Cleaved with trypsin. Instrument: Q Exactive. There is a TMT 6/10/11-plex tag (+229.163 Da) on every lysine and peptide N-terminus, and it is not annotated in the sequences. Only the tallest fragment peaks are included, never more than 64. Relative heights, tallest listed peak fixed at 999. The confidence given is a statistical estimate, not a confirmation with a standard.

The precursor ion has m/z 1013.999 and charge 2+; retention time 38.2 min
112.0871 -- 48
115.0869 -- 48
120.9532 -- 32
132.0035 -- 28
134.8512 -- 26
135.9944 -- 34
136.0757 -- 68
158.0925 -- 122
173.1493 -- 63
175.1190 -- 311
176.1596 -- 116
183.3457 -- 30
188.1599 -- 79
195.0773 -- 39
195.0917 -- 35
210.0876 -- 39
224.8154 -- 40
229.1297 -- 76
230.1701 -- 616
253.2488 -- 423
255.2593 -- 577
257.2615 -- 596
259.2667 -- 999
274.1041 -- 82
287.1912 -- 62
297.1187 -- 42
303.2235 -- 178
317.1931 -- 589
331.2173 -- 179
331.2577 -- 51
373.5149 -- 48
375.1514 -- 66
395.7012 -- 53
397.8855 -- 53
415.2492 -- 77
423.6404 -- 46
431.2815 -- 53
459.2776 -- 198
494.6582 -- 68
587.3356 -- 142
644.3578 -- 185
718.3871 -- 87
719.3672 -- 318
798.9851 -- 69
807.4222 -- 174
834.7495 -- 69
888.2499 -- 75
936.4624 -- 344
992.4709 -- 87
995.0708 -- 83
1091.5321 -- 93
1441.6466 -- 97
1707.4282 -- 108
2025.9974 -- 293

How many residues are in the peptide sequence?
17 amino acid residues.

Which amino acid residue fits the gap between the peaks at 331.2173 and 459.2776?
Observed difference: 128.0603. Matching residue: glutamine (Q). Residue mass: 128.0586.

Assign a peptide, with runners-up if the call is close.
TQQGYEVTGDTVSN[Deamidated]AAR
Match confidence: near certain

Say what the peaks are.
112.0871 [Imm-R-NH3], 136.0757 [Imm-Y], 158.0925 [y1-NH3+], 175.1190 [y1+], 229.1297 [y2-NH3+], 230.1701 [cleaved tag], 274.1041 [int TGD], 303.2235 [a1+], 317.1931 [y3+], 331.2173 [b1+], 375.1514 [int TGDT], 431.2815 [a2+], 459.2776 [b2+], 587.3356 [b3+], 644.3578 [b4+], 719.3672 [y7+], 807.4222 [b5+], 936.4624 [b6+], 992.4709 [y10+], 1091.5321 [y11+]

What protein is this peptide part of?
Seed biotin-containing protein sbp65 (KIW84_057597, A0A9D4X2N1, Pisum sativum), residues 225 to 241.

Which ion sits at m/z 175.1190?
The ion observed at m/z 175.1190 is y1+. It represents the last residue (R), charge 1+.

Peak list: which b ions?
b1, b2, b3, b4, b5 and b6.